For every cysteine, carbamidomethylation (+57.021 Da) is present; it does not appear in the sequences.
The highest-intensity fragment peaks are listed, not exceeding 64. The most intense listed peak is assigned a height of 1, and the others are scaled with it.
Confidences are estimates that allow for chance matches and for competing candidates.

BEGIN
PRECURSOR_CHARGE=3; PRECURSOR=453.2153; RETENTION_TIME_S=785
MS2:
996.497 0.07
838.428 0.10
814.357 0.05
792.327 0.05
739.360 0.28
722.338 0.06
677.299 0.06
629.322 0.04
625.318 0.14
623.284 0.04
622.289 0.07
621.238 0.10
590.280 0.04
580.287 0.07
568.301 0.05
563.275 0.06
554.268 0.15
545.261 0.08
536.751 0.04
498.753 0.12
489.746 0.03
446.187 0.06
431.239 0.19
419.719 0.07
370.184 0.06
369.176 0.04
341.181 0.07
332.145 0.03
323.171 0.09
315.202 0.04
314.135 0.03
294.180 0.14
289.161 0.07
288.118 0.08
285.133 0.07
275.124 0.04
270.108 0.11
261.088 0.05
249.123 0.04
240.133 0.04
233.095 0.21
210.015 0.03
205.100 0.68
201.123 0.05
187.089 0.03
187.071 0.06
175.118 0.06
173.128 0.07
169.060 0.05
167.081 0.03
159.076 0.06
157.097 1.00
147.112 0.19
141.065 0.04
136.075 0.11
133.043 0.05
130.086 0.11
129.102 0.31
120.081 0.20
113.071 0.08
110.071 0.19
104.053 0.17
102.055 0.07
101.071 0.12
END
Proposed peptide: TMEGTVNGHHFK [high, 99%]
Chemical formula: C58H88N18O18S
Cleavages seen: 9 of 11
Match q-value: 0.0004
Measured neutral mass: 1356.624 Da
Cleavage: one end was not made by the enzyme
Explained peaks: 205.100 a2; 129.102 y1-H2O; 739.360 y6; 233.095 b2; 120.081 immonium F; 147.112 y1; 431.239 y3; 110.071 immonium H; 104.053 immonium M; 554.268 y10-H2O^2+; 294.180 y2; 625.318 y5; 498.753 y9^2+; 130.086 y1-NH3; 270.108 EGT-H2O internal; 838.428 y7; 288.118 EGT internal; 173.128 TV-CO internal; 102.055 immonium E; 419.719 y7^2+; 285.133 HF internal; 996.497 y9; 563.275 y10^2+; 370.184 y6^2+; 722.338 y6-NH3; 159.076 GT internal; 446.187 NGHH internal; 187.071 EG internal; 568.301 y4; 201.123 TV internal; 261.088 ME internal; 169.060 EG-H2O internal; 275.124 HH internal; 141.065 GT-H2O internal; 489.746 y9-H2O^2+; 332.145 GHH internal

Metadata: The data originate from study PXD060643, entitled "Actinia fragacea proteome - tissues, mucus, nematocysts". Sample origin: Actinia fragacea. Conditions of this sample: extract: SDT buffer protein extract, trypsin digest. The enzyme used for digestion was trypsin. Fragmentation was carried out by HCD, with Q Exactive HF as the instrument.